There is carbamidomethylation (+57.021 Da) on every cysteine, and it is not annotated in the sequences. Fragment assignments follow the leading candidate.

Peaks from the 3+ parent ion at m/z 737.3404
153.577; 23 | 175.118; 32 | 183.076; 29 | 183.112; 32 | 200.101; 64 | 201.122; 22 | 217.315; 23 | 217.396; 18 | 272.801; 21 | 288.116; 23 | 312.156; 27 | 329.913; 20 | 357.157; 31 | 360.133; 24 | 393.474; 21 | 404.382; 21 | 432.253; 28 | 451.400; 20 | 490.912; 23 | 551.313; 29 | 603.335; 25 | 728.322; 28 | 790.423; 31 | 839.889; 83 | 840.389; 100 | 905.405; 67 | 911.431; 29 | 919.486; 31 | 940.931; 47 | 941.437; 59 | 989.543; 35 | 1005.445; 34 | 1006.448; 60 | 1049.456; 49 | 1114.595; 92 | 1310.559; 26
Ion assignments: 175.118 y1 +R, 839.889 y14(2+), 905.405 y15(2+) +M, 940.931 y16(2+) +A, 1005.445 y17(2+) +E, 201.122 b2 +LS, 183.112 b2-H2O, 312.156 b3-H2O, 288.116 int SEA, 840.389 y14(2+) M+1, 941.437 y16(2+) M+1
Possible peptides:
* LSEAMGGVRPLPCDTCQYR, 90%
Monoisotopic mass: 2209.0078 Da; Mass error: -3.8 ppm; Intensity explained: 40%; Precursor neutral mass: 2208.999 Da; Stretches of unproven order: L1-S2, G6-Y18

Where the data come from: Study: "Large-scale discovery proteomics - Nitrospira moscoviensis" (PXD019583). Source species: Nitrospira moscoviensis. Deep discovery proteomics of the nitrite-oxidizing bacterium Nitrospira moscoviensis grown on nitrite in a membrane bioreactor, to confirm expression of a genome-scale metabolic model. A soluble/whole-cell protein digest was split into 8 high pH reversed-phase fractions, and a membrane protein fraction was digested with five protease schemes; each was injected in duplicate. The proteins had been digested by trypsin. MS instrument: Q Exactive.